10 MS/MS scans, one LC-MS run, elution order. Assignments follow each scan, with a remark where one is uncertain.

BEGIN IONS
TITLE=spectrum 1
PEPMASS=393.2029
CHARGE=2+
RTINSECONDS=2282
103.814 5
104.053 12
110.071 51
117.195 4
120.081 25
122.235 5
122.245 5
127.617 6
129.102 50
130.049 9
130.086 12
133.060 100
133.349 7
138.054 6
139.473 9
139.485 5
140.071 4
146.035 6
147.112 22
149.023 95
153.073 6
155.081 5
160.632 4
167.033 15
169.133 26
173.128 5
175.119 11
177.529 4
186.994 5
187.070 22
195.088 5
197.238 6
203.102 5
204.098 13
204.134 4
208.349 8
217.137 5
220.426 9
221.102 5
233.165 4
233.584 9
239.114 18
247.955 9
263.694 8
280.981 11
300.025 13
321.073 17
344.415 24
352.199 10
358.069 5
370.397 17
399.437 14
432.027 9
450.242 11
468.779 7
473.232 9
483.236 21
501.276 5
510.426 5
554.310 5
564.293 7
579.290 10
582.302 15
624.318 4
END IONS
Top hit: HTIMVAN
Match confidence: 0.95
Modifications: none | Formula: C33H56N10O10S | Monoisotopic mass: 784.3902 Da | Share of listed intensity explained: 32% | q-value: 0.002 | Observed mass: 784.391 Da
Ions assigned: 133.06 [y(1)], 110.07 [immonium H], 187.07 [y(2)-NH3], 483.24 [b(4)], 239.11 [b(2)], 582.30 [b(5)], 204.10 [y(2)], 104.05 [immonium M], 352.20 [b(3)], 564.29 [b(5)-H2O], 554.31 [a(5)], 221.10 [b(2)-H2O]

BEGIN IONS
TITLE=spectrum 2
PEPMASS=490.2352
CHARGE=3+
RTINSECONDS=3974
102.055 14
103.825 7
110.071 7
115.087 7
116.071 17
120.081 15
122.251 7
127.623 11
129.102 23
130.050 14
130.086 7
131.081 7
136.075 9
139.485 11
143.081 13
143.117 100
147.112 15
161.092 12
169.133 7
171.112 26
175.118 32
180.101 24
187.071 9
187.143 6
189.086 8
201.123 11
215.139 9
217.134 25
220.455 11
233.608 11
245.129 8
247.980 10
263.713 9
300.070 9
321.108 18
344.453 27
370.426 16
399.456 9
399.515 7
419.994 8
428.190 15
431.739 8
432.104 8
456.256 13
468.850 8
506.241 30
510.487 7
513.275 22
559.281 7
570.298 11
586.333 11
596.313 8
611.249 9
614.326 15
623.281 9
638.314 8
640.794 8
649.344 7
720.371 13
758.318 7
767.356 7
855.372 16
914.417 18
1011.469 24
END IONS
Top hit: no reliable match
Observed mass: 1467.684 Da

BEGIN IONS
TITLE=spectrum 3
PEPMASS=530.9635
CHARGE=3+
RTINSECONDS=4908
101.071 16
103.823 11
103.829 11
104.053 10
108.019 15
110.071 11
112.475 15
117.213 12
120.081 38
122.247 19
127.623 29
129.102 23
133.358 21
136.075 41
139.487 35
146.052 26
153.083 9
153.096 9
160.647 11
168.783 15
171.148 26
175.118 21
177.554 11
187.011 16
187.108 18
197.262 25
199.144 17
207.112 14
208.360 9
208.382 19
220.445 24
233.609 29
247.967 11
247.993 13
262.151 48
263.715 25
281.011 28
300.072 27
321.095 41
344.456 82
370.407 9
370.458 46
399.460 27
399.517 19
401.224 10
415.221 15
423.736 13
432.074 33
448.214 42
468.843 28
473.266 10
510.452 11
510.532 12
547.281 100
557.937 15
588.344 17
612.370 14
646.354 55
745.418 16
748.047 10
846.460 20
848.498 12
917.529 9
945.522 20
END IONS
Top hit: unassigned
Observed mass: 1589.869 Da

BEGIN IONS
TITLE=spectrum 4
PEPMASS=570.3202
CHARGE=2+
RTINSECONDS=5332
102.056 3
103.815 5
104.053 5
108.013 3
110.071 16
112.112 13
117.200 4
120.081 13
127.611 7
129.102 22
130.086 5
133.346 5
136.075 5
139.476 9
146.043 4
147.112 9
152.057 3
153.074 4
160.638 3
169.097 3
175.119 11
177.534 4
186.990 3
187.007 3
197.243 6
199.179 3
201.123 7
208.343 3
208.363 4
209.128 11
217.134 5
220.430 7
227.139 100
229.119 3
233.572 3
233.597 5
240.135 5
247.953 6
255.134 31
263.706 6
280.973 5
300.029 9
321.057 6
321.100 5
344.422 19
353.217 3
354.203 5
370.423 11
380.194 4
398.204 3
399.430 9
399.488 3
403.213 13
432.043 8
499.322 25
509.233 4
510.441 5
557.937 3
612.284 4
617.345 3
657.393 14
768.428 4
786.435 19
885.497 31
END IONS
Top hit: (+26)-DLVESAPAALK
Match confidence: 0.80
Observed mass: 1138.626 Da
Ions assigned: 227.14 [a(2)], 885.50 [y(9)], 255.13 [b(2)], 499.32 [y(5)], 129.10 [y(1)-H2O], 786.44 [y(8)], 657.39 [y(7)], 147.11 [y(1)], 201.12 [internal VE-CO], 130.09 [y(1)-NH3], 354.20 [b(3)], 240.14 [internal APA], 768.43 [y(8)-H2O], 169.10 [internal AP], 353.22 [internal PAAL], 102.06 [immonium E], 229.12 [internal VE]

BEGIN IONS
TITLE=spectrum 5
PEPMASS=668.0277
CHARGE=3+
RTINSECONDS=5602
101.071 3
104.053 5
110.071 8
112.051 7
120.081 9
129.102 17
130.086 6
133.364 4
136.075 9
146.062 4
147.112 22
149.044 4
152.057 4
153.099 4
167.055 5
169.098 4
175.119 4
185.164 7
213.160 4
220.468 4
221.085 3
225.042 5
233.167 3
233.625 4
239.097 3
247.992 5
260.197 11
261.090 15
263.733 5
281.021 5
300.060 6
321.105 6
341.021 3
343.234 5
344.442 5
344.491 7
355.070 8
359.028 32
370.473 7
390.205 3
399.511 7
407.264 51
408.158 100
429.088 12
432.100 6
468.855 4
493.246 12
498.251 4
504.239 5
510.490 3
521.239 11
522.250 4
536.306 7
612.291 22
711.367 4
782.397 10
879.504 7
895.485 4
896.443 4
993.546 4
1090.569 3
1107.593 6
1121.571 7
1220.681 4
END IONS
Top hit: RN(-nh3)MINVALNNGTLQHPVK
Match confidence: 0.55
Other contenders: RNMIN(-nh3)VALNNGTLQHPVK (0.15)
Positional isomers that this scan does not fully resolve.
Observed mass: 2001.061 Da
Ions assigned, taking the likeliest candidate: 612.29 [b(5)], 147.11 [y(1)], 129.10 [y(1)-H2O], 782.40 [b(7)], 110.07 [immonium H], 879.50 [y(8)], 1107.59 [y(10)], 130.09 [y(1)-NH3], 104.05 [immonium M], 343.23 [y(3)], 711.37 [b(6)], 895.49 [b(8)], 498.25 [b(4)], 1220.68 [y(11)], 993.55 [y(9)], 1090.57 [y(10)-NH3], 101.07 [immonium Q]

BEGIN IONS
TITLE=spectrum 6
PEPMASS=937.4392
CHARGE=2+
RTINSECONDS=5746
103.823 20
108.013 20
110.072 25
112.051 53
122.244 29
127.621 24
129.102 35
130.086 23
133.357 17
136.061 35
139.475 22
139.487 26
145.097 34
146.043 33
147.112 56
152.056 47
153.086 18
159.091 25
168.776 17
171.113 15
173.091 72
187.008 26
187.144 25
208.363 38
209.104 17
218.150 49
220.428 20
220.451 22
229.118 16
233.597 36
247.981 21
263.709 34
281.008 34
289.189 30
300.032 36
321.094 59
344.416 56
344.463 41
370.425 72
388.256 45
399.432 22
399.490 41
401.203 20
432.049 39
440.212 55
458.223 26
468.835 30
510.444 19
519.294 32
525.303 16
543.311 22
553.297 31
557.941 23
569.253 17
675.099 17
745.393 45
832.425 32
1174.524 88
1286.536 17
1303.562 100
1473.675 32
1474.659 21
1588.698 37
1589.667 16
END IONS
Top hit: ATIDGLENMN(-nh3)SPEMVAAK
Match confidence: 0.35
Other contenders: ATIDGLEN(-nh3)MNSPEMVAAK (0.35)
Positional isomers that this scan does not fully resolve.
Observed mass: 1872.864 Da
Ions assigned, taking the likeliest candidate: 1303.56 [y(12)], 1174.52 [y(11)], 173.09 [b(2)], 147.11 [y(1)], 440.21 [b(5)-H2O], 218.15 [y(2)], 388.26 [y(4)], 745.39 [y(7)], 1588.70 [y(15)], 129.10 [y(1)-H2O], 145.10 [a(2)], 1473.68 [y(14)], 832.43 [y(8)], 519.29 [y(5)], 553.30 [b(6)-H2O], 289.19 [y(3)], 458.22 [b(5)], 130.09 [y(1)-NH3], 401.20 [b(4)], 1286.54 [y(12)-NH3]

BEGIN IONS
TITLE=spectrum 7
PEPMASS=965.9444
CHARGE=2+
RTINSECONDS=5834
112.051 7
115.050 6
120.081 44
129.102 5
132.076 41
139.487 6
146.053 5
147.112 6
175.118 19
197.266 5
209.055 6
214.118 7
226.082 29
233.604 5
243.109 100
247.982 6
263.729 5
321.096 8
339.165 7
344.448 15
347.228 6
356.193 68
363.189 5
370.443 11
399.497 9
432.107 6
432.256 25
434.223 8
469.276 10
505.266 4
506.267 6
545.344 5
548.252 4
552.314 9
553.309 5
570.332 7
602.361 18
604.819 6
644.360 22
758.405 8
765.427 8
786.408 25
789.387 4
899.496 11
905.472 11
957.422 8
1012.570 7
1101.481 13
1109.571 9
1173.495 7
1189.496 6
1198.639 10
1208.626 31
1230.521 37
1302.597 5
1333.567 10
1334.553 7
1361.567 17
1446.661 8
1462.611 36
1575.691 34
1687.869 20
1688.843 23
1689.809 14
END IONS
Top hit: NQILTMGC(gsh)YGIGVTR
Match confidence: 0.90
Modifications: glutathionylation on C8 | Formula: C79H131N23O27S3 | Monoisotopic mass: 1929.8747 Da | Share of listed intensity explained: 47% | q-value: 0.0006 | Observed mass: 1929.874 Da
Ions assigned: 243.11 [b(2)], 356.19 [b(3)], 1230.52 [y(9)], 1462.61 [y(11)], 1575.69 [y(12)], 226.08 [b(2)-NH3], 432.26 [y(4)], 175.12 [y(1)], 602.36 [y(6)], 1361.57 [y(10)], 469.28 [b(4)], 552.31 [b(5)-H2O], 957.42 [precursor-NH3^2], 765.43 [y(7)], 570.33 [b(5)], 339.17 [b(3)-NH3], 1173.50 [y(8)], 545.34 [y(5)]

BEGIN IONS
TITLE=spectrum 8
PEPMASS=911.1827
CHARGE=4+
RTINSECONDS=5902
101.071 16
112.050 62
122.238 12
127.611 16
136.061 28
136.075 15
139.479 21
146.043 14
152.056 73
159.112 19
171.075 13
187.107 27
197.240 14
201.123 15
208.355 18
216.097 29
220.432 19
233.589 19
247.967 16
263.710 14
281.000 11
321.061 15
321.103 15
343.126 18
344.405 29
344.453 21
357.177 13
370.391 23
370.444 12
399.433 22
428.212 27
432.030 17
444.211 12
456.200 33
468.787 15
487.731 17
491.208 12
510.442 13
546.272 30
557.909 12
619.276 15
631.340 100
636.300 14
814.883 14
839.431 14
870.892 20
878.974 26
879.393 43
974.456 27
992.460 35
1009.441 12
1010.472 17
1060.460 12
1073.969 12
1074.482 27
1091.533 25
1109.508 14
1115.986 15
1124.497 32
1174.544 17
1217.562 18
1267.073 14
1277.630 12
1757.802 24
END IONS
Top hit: QSSGLYSLSSVVSVTSSSQPVTC(gsh)NVAHPATNTK
Match confidence: 0.30
Observed mass: 3640.702 Da
Ions assigned: 631.34 [y(6)], 879.39 [y(14)^2], 992.46 [b(10)-H2O], 456.20 [b(5)-NH3], 1124.50 [y(19)^2], 216.10 [b(2)], 1091.53 [b(11)-H2O], 1757.80 [y(14)], 870.89 [y(14)-NH3^2], 1217.56 [y(21)^2], 343.13 [b(4)-NH3], 1010.47 [b(10)], 101.07 [a(1)], 136.08 [immonium Y], 619.28 [b(6)-NH3], 1115.99 [y(19)-NH3^2], 839.43 [y(8)], 636.30 [b(6)], 1267.07 [y(22)^2], 1073.97 [y(18)^2], 1277.63 [b(13)-H2O]

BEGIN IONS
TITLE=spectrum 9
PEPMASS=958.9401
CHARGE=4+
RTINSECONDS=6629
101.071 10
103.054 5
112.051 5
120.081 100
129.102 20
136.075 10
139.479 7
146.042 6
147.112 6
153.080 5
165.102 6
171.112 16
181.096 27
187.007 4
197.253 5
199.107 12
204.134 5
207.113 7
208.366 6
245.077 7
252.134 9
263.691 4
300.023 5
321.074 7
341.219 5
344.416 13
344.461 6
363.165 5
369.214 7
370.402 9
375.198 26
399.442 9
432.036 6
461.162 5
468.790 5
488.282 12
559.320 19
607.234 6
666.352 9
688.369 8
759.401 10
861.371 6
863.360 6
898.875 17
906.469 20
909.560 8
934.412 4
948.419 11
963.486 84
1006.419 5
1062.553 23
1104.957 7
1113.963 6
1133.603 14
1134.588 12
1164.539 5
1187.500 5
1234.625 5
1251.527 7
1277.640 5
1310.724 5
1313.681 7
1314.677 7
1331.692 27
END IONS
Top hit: KPVNSWTC(gsh)EDFLAVDESFQPTAVGFAEALNNK
Match confidence: 0.75
Observed mass: 3831.731 Da
Ions assigned: 120.08 [immonium F], 963.49 [y(9)], 1331.69 [y(13)], 181.10 [internal PT-H2O], 375.20 [y(3)], 1062.55 [y(10)], 129.10 [y(1)-H2O], 906.47 [y(8)], 559.32 [y(5)], 898.88 [b(13)^2], 171.11 [internal AV], 1133.60 [y(11)], 199.11 [internal PT], 488.28 [y(4)], 948.42 [b(14)^2], 101.07 [immonium Q], 759.40 [y(7)], 666.35 [y(13)^2], 688.37 [y(6)], 1104.96 [b(17)-H2O^2], 1251.53 [b(19)^2], 369.21 [internal PTAV], 1314.68 [y(13)-NH3], 245.08 [internal ED], 1313.68 [y(13)-H2O], 863.36 [b(12)^2], 1113.96 [b(17)^2], 147.11 [y(1)], 363.17 [internal SFQ], 1187.50 [b(18)^2], 1234.63 [y(12)]

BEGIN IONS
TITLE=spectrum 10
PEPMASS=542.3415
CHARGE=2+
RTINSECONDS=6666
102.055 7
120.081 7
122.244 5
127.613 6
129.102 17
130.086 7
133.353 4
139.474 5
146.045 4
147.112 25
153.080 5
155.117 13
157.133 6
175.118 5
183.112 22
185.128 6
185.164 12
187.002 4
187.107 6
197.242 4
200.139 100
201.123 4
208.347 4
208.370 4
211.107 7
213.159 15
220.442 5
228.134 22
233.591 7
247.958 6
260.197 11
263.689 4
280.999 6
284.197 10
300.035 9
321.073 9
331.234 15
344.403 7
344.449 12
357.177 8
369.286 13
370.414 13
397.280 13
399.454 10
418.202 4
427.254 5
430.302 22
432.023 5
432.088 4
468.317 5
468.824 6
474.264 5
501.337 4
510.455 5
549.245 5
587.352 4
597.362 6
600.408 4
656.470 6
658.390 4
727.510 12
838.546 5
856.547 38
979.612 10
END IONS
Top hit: NLEALLVALK
Match confidence: 0.99
Modifications: none | Formula: C50H90N12O14 | Monoisotopic mass: 1082.6699 Da | Share of listed intensity explained: 57% | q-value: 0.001 | Observed mass: 1082.668 Da
Ions assigned: 200.14 [a(2)], 856.55 [y(8)], 147.11 [y(1)], 228.13 [b(2)], 430.30 [y(4)], 129.10 [y(1)-H2O], 331.23 [y(3)], 213.16 [internal LV], 397.28 [internal ALLV], 727.51 [y(7)], 185.16 [internal LV-CO], 260.20 [y(2)], 284.20 [internal LVA], 357.18 [b(3)], 130.09 [y(1)-NH3], 211.11 [b(2)-NH3], 102.06 [immonium E], 656.47 [y(6)], 185.13 [internal AL], 157.13 [internal AL-CO], 427.25 [internal LEAL], 838.55 [y(8)-H2O]

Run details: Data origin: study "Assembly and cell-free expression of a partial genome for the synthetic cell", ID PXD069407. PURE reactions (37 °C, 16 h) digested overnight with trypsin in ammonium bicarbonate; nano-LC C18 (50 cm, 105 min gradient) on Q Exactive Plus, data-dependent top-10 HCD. The sample: material: cell-free expression reaction (PURE system); time: 16 h at 37 °C; extract: tryptic digest. Protease used: trypsin.